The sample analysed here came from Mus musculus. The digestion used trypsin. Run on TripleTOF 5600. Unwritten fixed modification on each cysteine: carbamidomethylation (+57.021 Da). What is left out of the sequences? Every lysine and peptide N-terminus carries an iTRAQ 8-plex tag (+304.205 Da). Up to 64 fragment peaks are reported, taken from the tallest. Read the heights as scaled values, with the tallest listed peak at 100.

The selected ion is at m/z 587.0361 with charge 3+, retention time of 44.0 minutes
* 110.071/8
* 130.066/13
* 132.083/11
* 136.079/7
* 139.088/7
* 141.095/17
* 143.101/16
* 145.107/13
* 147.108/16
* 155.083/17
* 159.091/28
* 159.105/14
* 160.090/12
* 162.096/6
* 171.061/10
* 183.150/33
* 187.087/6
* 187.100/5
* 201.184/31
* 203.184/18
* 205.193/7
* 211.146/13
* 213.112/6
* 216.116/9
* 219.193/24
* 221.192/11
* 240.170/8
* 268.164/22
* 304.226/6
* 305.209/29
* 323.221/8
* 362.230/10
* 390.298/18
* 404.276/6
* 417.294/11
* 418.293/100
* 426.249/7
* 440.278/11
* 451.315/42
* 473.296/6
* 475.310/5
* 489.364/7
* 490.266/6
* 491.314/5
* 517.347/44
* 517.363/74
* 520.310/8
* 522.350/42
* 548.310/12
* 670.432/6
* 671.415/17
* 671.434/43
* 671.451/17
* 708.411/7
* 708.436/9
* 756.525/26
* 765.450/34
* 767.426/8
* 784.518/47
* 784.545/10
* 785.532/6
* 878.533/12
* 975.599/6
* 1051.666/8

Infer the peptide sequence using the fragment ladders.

The precursor at m/z 587.0361 with charge 3+ has a neutral mass of 1758.086 Da.

Stepping through the y ions from the C-terminus, beginning from water plus a proton (19.018):
y1 451.315: +432.297 = K(+304.21)
y2 522.350: +71.035 = A
y3 708.436: +186.086 = W
y4 765.450: +57.014 = G
y5 878.533: +113.083 = L/I
End of the y ladder to MH+: 880.56 = an unread stretch

Stepping through the b ions from the N-terminus, beginning from a proton (1.007):
b1 418.293: +417.286 = L/I with the terminal +304.21
b2 517.363: +99.070 = V
b4 671.434: +154.071 = maybe G + P; order not shown
b5 784.518: +113.084 = L/I
b? 1051.666: +267.148 = an unread stretch
Step from the final b ion to the whole peptide (MH+ - H2O): 689.42 = an unread stretch

Given the precursor mass, the b ion at 784.518 and the y ion at 878.533 break bonds that are 97.05 apart: P

Combined: LV<gap 154.071>LPLGWAK. These steps give only the mass of each gap. I and L are not distinguished.

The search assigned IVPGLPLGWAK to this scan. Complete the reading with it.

154.071 = PG (calculated 154.074)
Total: 1758.102 Da calculated, 1758.086 Da from the precursor.

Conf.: 99%
Ion assignments: 418.29 [b(1)]; 517.36 [b(2)]; 784.52 [b(5)]; 671.43 [b(4)]; 522.35 [y(2)]; 451.32 [y(1)]; 765.45 [y(4)]; 305.21 [intact tag]; 159.09 [imm W]; 756.53 [a(5)]; 268.16 [internal PGL]; 390.30 [a(1)]; 671.42 [y(10)^2+]; 878.53 [y(5)]; 708.44 [y(3)]; 1051.67 [b(8)]; 489.36 [a(2)]